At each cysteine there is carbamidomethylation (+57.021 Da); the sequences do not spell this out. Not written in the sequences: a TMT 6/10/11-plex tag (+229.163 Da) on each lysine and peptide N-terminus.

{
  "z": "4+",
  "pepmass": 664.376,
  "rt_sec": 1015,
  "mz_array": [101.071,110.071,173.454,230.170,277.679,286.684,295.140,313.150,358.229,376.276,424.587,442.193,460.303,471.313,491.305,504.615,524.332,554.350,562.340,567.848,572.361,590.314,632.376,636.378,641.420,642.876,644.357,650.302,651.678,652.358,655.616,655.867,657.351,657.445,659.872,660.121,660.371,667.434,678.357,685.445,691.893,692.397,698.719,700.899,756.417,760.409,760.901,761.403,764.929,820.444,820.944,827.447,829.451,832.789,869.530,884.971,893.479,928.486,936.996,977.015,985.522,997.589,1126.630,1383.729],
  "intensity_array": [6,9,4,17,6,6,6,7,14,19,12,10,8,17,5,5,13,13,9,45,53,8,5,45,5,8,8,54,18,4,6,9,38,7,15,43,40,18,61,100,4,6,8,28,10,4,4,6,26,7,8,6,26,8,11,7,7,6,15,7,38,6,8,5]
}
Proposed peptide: QITIPSQEQEHSQKAN(deam)K (prob. 99%)
Mods: deamidation on N16
Formula: C106[13C]12H195N28[15N]3O37
Intensity explained: 77%
Bonds covered: 16 of 16
Source protein: Semenogelin-1 (SEMG1, P04279)
Organism: Homo sapiens
Order not shown by the fragments: none
Fragment ions:
ion	m/z
imm Q	101.071
imm H	110.071
tag ion	230.170
int(PSQ-H2O)	295.140
int(PSQ)	313.150
b1	358.229
y1	376.276
y7^3+	424.587
int(PSQE)	442.193
y4^2+	460.303
b2	471.313
y2	491.305
y5^2+	524.332
b3-H2O	554.350
y3	562.340
y6^2+	567.848
b3	572.361
y7^2+	636.378
y13^3+	657.351
precursor-H2O^4+	659.872
precursor-NH3^4+	660.121
precursor-NH3^4+ 13C	660.371
b4-H2O	667.434
b4	685.445
y8-H2O^2+	691.893
y8-H2O^2+ 13C	692.397
y8^2+	700.899
y9-NH3^2+	756.417
b16^3+	760.409
b11^2+	760.901
b11^2+ 13C	761.403
y9^2+	764.929
y10-H2O^2+	820.444
y10-NH3^2+	820.944
y10^2+	829.451
b6	869.530
y11-NH3^2+	884.971
y11^2+	893.479
y12-NH3^2+	928.486
y12^2+	936.996
y13-NH3^2+	977.015
y13^2+	985.522
b7	997.589
b8	1126.630
b10	1383.729

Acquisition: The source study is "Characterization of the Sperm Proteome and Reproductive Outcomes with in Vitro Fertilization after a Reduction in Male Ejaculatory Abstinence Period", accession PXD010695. Derived from Homo sapiens. The sample: material: sperm from semen; clinical group: normal. The digest was prepared with trypsin. Data were collected with HCD fragmentation on Orbitrap Fusion.